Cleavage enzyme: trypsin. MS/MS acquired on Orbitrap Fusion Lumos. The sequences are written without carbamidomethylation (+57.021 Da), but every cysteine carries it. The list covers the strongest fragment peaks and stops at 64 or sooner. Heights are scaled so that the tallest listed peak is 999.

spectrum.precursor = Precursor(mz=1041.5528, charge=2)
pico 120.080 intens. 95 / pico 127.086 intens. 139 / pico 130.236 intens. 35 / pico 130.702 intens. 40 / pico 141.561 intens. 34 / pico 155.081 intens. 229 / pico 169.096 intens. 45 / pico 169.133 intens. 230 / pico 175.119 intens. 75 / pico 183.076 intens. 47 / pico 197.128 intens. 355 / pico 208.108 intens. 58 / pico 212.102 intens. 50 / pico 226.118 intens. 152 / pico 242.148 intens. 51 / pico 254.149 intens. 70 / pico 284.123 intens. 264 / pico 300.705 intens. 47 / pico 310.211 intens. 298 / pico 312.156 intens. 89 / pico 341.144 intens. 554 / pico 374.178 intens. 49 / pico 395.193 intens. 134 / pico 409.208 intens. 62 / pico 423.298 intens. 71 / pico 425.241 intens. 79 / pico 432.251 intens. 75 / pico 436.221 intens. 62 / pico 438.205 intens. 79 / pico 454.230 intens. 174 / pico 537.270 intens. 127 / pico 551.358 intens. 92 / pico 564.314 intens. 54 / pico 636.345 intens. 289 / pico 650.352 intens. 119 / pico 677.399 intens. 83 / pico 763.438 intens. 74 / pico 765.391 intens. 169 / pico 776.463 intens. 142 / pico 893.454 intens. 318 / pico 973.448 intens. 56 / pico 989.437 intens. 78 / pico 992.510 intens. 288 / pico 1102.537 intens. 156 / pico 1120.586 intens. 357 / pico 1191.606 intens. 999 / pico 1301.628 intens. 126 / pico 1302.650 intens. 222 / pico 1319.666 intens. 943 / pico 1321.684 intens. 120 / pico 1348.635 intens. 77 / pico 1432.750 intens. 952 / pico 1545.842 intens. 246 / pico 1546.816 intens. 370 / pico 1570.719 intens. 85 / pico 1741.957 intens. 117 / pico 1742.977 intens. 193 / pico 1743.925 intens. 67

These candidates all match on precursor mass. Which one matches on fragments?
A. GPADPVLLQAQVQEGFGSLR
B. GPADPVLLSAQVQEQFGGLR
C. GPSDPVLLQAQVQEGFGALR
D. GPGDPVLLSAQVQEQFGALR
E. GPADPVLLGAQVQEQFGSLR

Option: A; peptide: GPADPVLLQAQVQEGFGSLR. Matched b and y ions stand at 19 for A, 12 for B, 2 for C, 4 for D and 14 for E.

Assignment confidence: 99%
Assignments: 120.080 -> Imm-F; 127.086 -> a2; 155.081 -> b2; 169.096 -> int. PA; 169.133 -> int. PV-CO; 175.119 -> y1; 197.128 -> int. PV; 208.108 -> b3-H2O; 226.118 -> b3; 242.148 -> int. LQ; 284.123 -> int. PAD; 310.211 -> int. PVL; 312.156 -> int. DPV; 341.144 -> b4; 423.298 -> int. PVLL; 425.241 -> int. DPVL; 432.251 -> y4; 438.205 -> b5; 537.270 -> b6; 551.358 -> int. PVLLQ; 636.345 -> y6; 650.352 -> b7; 763.438 -> b8; 765.391 -> y7; 893.454 -> y8; 992.510 -> y9; 1120.586 -> y10; 1191.606 -> y11; 1302.650 -> y12-NH3; 1319.666 -> y12; 1432.750 -> y13; 1545.842 -> y14; 1741.957 -> y16